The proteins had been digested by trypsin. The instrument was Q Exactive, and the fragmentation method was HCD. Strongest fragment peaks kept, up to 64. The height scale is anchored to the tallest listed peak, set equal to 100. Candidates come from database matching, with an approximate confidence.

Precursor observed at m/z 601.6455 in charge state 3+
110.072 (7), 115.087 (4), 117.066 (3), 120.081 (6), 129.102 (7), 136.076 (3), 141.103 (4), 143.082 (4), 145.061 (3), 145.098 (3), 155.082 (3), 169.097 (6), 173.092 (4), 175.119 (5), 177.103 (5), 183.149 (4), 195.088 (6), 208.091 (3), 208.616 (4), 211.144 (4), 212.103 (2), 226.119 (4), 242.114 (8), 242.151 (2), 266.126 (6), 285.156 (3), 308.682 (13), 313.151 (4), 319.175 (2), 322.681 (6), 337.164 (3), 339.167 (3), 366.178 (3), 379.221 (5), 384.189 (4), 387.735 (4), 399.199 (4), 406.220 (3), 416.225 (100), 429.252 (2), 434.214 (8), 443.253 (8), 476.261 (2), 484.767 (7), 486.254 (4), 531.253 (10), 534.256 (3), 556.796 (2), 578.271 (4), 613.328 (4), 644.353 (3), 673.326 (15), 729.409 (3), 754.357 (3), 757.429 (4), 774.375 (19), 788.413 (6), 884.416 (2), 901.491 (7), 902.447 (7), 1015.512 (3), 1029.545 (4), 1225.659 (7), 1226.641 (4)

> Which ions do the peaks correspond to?
175.119	y1 +R
319.175	y3 +SG
416.225	y4 +P
208.616	y4++
531.253	y5 +D
266.126	y5++
673.326	y7 +AA
337.164	y7++
774.375	y8 +T
902.447	y9 +Q
1015.512	y10 +L
1225.659	y12 +PL
613.328	y12++
145.061	b2 +SG
242.114	b3 +P
313.151	b4 +A
384.189	b5 +A
578.271	b7 +GH
788.413	b9 +PL
901.491	b10 +L
1029.545	b11 +Q
399.199	y4-NH3
884.416	y9-H2O
366.178	b5-H2O
556.796	b12-H2O++
117.066	a2
285.156	a4
115.087	internal-AA-CO
141.103	internal-PA-CO
143.082	internal-AA
145.098	internal-TA-CO
155.082	internal-GP
169.097	internal-PA
173.092	internal-TA
183.149	internal-PL-CO
195.088	internal-GH
211.144	internal-PL
226.119	internal-GPA
242.151	internal-LQ
434.214	internal-PAAGH
110.072	imm. H

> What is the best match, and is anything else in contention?
- SGPAAGHPLLQTAADPSGR [0.99]

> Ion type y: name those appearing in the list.
y1, y3, y4, y5, y7, y8, y9, y10 and y12.

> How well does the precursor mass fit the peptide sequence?
Error in ppm: +4.2 (calculated m/z 601.6430).